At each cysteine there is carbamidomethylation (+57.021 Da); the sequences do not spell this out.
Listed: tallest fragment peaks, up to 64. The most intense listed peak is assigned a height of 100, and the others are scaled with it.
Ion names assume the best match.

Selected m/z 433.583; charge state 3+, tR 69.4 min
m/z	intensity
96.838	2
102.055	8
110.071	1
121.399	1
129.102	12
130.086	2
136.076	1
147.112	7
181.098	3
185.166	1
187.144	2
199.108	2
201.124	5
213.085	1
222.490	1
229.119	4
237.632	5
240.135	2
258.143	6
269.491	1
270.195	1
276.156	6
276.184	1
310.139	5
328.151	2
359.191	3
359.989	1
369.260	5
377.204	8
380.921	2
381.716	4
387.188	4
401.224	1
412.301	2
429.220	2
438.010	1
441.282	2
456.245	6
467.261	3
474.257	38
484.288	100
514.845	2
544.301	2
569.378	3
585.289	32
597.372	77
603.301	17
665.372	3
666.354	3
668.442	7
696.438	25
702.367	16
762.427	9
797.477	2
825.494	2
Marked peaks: 147.11 y1 +K, 276.16 y2 +E, 377.20 y3 +T, 474.26 y4 +P, 237.63 y4²⁺, 603.30 y5 +E, 702.37 y6 +V, 270.20 b2 +RL, 369.26 b3 +V, 484.29 b4 +D, 597.37 b5 +I, 696.44 b6 +V, 825.49 b7 +E, 129.10 y1-H2O, 130.09 y1-NH3, 258.14 y2-H2O, 359.19 y3-H2O, 456.25 y4-H2O, 229.12 y4-NH3²⁺, 585.29 y5-H2O, 467.26 b4-NH3, 569.38 a5, 668.44 a6, 181.10 internal PT-H2O, 199.11 internal PT, 310.14 internal EPT-H2O, 328.15 internal EPT, 102.06 imm. E
Leading candidate: RLVDIVEPTEK, probability 0.99
Elemental formula: C57H99N15O19
Explained intensity: 87%
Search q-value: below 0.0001
Precursor neutral mass: 1297.727 Da
Order not shown by the fragments: R1-L2

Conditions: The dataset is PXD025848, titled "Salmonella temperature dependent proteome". The origin of the sample is Salmonella enterica subsp. enterica serovar Typhimurium str. 14028S. Sample conditions: strain: 14028s (NCTC 12023); genotype: wild type; material: whole cell lysate; treatment: growth temperature 20 °C; medium: LB medium. The proteins had been digested by trypsin. Instrument: Q Exactive.